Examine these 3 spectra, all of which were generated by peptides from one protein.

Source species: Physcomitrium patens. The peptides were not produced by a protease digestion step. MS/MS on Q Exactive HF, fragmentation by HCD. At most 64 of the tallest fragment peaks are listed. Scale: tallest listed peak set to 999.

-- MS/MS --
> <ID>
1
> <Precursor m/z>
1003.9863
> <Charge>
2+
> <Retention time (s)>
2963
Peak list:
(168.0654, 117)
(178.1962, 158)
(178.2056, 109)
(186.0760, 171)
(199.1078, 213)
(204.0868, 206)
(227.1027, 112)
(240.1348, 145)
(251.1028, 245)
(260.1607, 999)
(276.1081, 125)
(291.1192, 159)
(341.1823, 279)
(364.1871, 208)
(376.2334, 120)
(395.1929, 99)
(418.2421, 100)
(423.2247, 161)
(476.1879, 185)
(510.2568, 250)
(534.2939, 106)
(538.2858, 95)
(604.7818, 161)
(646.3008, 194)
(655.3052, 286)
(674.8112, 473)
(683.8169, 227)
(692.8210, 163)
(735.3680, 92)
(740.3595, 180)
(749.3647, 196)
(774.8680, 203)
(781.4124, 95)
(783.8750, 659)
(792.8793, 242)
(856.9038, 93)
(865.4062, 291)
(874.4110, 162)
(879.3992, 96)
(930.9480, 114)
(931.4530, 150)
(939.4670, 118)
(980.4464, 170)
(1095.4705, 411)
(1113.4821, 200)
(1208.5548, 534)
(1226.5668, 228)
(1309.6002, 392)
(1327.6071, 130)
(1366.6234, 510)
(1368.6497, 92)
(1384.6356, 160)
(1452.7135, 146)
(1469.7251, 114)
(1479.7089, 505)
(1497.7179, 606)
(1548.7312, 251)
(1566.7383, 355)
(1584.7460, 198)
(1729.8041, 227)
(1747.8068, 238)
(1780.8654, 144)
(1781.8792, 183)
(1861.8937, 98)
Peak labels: [(260.16, "y2 +IQ"), (423.22, "y3 +Y"), (510.26, "y4 +S"), (781.41, "y7 +TGI"), (1780.87, "y17"), (939.47, "y18++ +P"), (227.10, "b2 +EP"), (1113.48, "b11"), (1226.57, "b12 +I"), (1327.61, "b13 +T"), (1384.64, "b14 +G"), (692.82, "b14++"), (1497.72, "b15 +I"), (749.36, "b15++"), (1584.75, "b16 +S"), (792.88, "b16++"), (1747.81, "b17 +Y"), (874.41, "b17++"), (930.95, "b18++ +I"), (879.40, "b9-H2O"), (980.45, "b10-H2O"), (1095.47, "b11-H2O"), (1208.55, "b12-H2O"), (604.78, "b12-H2O++"), (1309.60, "b13-H2O"), (655.31, "b13-H2O++"), (1366.62, "b14-H2O"), (683.82, "b14-H2O++"), (1479.71, "b15-H2O"), (740.36, "b15-H2O++"), (1566.74, "b16-H2O"), (783.88, "b16-H2O++"), (1729.80, "b17-H2O"), (865.41, "b17-H2O++"), (199.11, "a2"), (1469.73, "a15"), (251.10, "int(SY)"), (364.19, "int(ISY)"), (931.45, "b18++ M+1"), (1781.88, "y17 M+1")]
Peptide: EPPSSGDRATDITGISYIQ
Estimated confidence: almost certain

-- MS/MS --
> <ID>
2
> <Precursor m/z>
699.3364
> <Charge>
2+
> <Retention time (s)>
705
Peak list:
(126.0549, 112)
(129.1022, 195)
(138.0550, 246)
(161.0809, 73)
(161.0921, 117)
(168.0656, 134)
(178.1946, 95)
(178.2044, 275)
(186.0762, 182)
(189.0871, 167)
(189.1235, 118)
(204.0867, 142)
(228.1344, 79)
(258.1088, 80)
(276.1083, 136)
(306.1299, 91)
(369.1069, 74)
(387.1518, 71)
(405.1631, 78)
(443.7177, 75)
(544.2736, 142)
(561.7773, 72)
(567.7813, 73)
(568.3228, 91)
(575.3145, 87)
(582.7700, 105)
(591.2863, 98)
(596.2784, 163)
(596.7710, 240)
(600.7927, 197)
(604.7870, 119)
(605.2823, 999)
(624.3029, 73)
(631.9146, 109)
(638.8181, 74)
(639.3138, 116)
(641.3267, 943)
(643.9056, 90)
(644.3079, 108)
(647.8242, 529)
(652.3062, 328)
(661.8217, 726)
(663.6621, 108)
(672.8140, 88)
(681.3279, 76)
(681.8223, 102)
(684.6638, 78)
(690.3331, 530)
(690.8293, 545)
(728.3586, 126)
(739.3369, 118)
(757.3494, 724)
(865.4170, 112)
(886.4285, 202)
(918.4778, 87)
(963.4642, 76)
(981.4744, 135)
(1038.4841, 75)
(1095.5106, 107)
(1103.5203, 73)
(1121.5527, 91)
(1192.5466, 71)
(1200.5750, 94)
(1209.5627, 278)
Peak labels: [(189.12, "y2 +LG"), (544.27, "y6"), (641.33, "y7 +P"), (728.36, "y8 +S"), (865.42, "y9 +H"), (561.78, "y11++ +EK"), (189.09, "b2 +ST"), (405.16, "b4 +SE"), (757.35, "b7 +KHS"), (1038.48, "b10 +PPS"), (1095.51, "b11 +G"), (1209.56, "b12 +N"), (605.28, "b12++"), (661.82, "b13++ +L"), (624.30, "y7-NH3"), (258.11, "b3-H2O"), (387.15, "b4-H2O"), (652.31, "b6-H2O"), (739.34, "b7-H2O"), (596.28, "b12-H2O++"), (596.77, "b12-NH3++"), (161.09, "a2"), (690.33, "prec-H2O++"), (690.83, "prec-NH3++"), (228.13, "int(NL)")]
Peptide: STSEKHSPPSGNLG
Estimated confidence: almost certain

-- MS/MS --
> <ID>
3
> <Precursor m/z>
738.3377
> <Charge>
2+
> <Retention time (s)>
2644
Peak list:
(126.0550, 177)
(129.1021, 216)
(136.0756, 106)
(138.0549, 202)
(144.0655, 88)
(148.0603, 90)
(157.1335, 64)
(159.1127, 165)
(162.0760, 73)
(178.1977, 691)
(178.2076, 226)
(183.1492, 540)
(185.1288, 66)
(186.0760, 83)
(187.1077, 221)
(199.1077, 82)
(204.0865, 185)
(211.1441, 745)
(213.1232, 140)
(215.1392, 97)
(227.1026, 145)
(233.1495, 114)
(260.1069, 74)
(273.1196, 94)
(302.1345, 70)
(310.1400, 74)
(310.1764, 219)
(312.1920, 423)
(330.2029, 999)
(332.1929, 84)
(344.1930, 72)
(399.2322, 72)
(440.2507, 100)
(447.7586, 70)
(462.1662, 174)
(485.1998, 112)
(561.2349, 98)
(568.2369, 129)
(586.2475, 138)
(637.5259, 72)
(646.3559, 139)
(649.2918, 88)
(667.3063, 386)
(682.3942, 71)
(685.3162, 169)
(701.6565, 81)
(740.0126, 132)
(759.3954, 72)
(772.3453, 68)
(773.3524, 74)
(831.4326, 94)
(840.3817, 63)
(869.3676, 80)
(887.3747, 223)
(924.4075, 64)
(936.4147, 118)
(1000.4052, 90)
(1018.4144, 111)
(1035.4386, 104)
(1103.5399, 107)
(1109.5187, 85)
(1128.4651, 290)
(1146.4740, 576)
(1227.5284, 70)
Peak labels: [(233.15, "y2 +LT"), (330.20, "y3 +P"), (485.20, "b6"), (586.25, "b7 +T"), (685.32, "b8 +V"), (772.35, "b9 +S"), (887.37, "b10 +D"), (1018.41, "b11 +M"), (1146.47, "b12 +Q"), (215.14, "y2-H2O"), (312.19, "y3-H2O"), (440.25, "y4-H2O"), (773.35, "y7-H2O"), (568.24, "b7-H2O"), (667.31, "b8-H2O"), (869.37, "b10-H2O"), (1000.41, "b11-H2O"), (1128.47, "b12-H2O"), (302.13, "int(VSD)"), (462.17, "int(SDMQ)")]
Peptide: SGGGPETVSDMQPLT
Estimated confidence: almost certain

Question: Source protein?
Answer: Uncharacterized protein (LOC112273403, A0A7I4C5B4).

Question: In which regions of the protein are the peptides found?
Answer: STSEKHSPPSGNLG (53-66), SGGGPETVSDMQPLT (67-81), EPPSSGDRATDITGISYIQ (127-145).

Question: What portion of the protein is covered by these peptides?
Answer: They cover 48 of 160 residues (30%).